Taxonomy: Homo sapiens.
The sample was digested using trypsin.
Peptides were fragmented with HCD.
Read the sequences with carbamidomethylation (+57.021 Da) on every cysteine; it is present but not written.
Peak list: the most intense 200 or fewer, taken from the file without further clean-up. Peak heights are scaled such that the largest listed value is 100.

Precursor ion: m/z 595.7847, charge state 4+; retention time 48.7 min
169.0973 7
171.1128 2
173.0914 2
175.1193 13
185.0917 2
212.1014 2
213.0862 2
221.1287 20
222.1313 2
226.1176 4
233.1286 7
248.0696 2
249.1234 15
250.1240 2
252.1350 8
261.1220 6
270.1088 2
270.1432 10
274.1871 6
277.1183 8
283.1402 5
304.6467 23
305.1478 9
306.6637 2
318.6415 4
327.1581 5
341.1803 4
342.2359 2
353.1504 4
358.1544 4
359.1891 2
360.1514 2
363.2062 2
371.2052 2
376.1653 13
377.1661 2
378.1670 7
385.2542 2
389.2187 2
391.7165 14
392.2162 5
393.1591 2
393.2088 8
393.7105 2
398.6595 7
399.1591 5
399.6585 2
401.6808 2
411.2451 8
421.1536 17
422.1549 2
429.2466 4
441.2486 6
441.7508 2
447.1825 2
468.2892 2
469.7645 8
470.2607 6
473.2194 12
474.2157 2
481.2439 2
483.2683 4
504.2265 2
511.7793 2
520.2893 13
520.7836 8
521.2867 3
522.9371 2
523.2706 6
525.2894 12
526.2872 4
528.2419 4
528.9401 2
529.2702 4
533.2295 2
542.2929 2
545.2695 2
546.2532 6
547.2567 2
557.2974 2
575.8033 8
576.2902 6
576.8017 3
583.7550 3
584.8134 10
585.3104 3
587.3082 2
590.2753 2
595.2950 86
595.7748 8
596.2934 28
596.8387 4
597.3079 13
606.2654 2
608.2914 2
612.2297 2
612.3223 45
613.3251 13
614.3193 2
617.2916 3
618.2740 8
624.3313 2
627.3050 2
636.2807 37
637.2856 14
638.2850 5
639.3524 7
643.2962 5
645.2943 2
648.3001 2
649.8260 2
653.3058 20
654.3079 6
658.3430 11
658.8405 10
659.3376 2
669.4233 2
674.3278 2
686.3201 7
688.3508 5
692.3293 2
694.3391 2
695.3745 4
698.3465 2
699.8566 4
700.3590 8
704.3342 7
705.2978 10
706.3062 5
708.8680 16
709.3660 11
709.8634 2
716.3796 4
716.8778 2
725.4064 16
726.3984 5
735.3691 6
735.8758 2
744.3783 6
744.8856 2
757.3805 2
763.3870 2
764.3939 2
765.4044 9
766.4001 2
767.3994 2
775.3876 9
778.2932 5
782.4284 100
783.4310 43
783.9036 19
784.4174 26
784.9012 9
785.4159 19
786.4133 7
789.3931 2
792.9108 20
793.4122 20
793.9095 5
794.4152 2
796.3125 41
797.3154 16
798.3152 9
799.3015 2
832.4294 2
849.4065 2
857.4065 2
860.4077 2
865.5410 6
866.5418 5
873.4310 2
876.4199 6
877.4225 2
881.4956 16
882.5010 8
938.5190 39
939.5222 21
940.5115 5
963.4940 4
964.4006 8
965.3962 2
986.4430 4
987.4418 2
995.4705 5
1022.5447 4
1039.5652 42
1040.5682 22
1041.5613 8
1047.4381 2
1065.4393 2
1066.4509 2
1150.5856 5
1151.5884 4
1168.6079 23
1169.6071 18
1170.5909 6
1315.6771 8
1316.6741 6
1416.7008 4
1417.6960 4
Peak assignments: 169.0973 = int(PA), 171.1128 = int(GL), 173.0914 = int(AT), 175.1193 = y1, 221.1287 = int(TF-CO), 222.1313 = int(TF-CO) isotope, 233.1286 = int(PY-CO), 248.0696 = int(SC), 249.1234 = int(TF), 250.1240 = int(TF) isotope, 252.1350 = int(PAT-H2O), 261.1220 = int(PY), 270.1432 = int(PAT), 274.1871 = y2, 277.1183 = int(FE), 306.6637 = y5 2+, 318.6415 = b5 2+, 358.1544 = b3-H2O, 363.2062 = y6 2+, 376.1653 = b3, 377.1661 = b3 isotope, 378.1670 = int(TFE), 391.7165 = y7 2+, 392.2162 = y7 2+ isotope, 398.6595 = b6 2+, 399.1591 = b6 2+ isotope, 399.6585 = b6 2+ 2nd isotope, 411.2451 = y3, 421.1536 = int(CPY), 422.1549 = int(CPY) isotope, 441.2486 = y8 2+, 441.7508 = y8 2+ isotope, 447.1825 = b7 2+, 469.7645 = y9 2+, 473.2194 = b4, 520.2893 = y10 2+, 525.2894 = y4, 528.9401 = y15 3+, 533.2295 = b9 2+, 546.2532 = int(PATFE), 547.2567 = int(PATFE) isotope, 575.8033 = y11-H2O 2+, 576.2902 = y11-NH3 2+, 584.8134 = y11 2+, 585.3104 = y11 2+ isotope, 612.3223 = y5, 613.3251 = y5 isotope, 618.2740 = b5-H2O, 636.2807 = b5, 637.2856 = b5 isotope, 638.2850 = b5 2nd isotope, 649.8260 = y12-NH3 2+, 658.3430 = y12 2+, 658.8405 = y12 2+ isotope, 659.3376 = y12 2+ 2nd isotope, 699.8566 = y13-H2O 2+, 700.3590 = y13-NH3 2+, 708.8680 = y13 2+, 709.3660 = y13 2+ isotope, 709.8634 = y13 2+ 2nd isotope, 725.4064 = y6, 744.3783 = y14 2+, 744.8856 = y14 2+ isotope, 765.4044 = y7-NH3, 778.2932 = b6-H2O, 782.4284 = y7, 783.4310 = y7 isotope, 783.9036 = y15-H2O 2+, 792.9108 = y15 2+, 793.4122 = y15 2+ isotope, 793.9095 = y15 2+ 2nd isotope, 794.4152 = y15 2+ 3rd isotope, 796.3125 = b6, 797.3154 = b6 isotope, 798.3152 = b6 2nd isotope, 881.4956 = y8, 882.5010 = y8 isotope, 938.5190 = y9, 939.5222 = y9 isotope, 964.4006 = b8, 965.3962 = b8 isotope, 1022.5447 = y10-NH3, 1039.5652 = y10, 1040.5682 = y10 isotope, 1047.4381 = b9-H2O, 1065.4393 = b9, 1066.4509 = b9 isotope, 1150.5856 = y11-H2O, 1151.5884 = y11-H2O isotope, 1168.6079 = y11, 1169.6071 = y11 isotope, 1315.6771 = y12, 1316.6741 = y12 isotope
Sequence: KSCPYCPATFETGVGLSNHVR [0.99]
Bonds covered: 18 of 20
From protein: Zinc finger protein 644 (ZNF644, Q9H582)
Position in protein: 963-983